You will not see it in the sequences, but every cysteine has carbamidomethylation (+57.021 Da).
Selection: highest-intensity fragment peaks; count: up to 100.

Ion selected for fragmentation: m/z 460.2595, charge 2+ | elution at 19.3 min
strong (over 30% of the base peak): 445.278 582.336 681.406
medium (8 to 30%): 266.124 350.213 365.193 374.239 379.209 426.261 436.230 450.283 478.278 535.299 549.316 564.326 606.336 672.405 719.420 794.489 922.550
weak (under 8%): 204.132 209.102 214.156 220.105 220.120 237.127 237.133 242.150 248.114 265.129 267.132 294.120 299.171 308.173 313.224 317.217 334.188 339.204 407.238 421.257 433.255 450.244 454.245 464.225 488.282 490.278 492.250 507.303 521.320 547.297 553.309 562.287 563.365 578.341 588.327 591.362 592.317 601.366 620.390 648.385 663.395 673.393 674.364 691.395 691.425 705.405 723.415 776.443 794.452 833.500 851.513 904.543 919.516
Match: unassigned
Neutral mass: 918.504 Da

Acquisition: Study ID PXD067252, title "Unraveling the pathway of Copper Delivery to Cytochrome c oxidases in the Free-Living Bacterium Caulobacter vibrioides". The sample was sourced from Caulobacter vibrioides NA1000. Conditions of this sample: strain: NA1000; material: whole cells. The peptides come from proteins digested with trypsin. Instrument = timsTOF Pro.